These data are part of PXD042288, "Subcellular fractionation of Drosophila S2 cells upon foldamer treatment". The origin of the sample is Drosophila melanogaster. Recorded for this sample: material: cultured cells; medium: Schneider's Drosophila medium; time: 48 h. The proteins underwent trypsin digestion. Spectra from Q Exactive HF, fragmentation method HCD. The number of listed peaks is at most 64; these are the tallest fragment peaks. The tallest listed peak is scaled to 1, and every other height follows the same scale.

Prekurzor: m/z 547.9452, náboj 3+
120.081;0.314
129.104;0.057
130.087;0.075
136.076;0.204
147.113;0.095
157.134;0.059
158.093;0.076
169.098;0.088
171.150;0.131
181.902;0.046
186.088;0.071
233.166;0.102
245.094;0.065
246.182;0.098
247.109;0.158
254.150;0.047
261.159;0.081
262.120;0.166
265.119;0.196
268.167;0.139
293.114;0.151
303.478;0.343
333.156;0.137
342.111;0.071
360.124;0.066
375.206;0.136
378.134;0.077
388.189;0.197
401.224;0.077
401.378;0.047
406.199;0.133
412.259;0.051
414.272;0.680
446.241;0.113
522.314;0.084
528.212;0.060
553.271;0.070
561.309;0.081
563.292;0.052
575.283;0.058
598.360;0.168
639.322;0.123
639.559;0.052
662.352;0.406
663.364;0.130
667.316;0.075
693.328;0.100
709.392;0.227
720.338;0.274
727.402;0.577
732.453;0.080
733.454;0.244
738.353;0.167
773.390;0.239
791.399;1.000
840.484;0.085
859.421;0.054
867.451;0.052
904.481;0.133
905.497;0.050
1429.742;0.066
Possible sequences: {"EYLFNAIETM(+15.99)PAVK": "99%"}
Mods: oxidation on M10; Elemental formula: C75H116N16O23S; Theoretical neutral mass: 1640.8120 Da; Mass error: +1.1 ppm; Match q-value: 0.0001; Source protein: Ribonucleoside-diphosphate reductase subunit M2 (RnrS, P48592); Protein positions: 195-208; Neutral mass: 1640.814 Da
Fragment annotation: 120.081 is imm. F, 129.104 is y1-H2O, 130.087 is y1-NH3, 136.076 is imm. Y, 147.113 is y1, 158.093 is int(NA-CO), 169.098 is int(PA), 186.088 is int(NA), 233.166 is int(LF-CO), 245.094 is int(M(+15.99)P), 246.182 is y2, 261.159 is int(LF), 262.120 is int(FN), 265.119 is a2, 268.167 is int(PAV), 293.114 is b2, 333.156 is int(FNA), 360.124 is int(ETM(+15.99)-H2O), 375.206 is int(LFN), 378.134 is int(ETM(+15.99)), 388.189 is b3-H2O, 406.199 is b3, 414.272 is y4, 446.241 is int(LFNA), 553.271 is b4, 561.309 is y5, 598.360 is y6-CH4SO, 662.352 is y6, 667.316 is b5, 720.338 is b6-H2O, 727.402 is y7-CH4SO, 738.353 is b6, 773.390 is y7-H2O, 791.399 is y7, 840.484 is y8-CH4SO, 904.481 is y8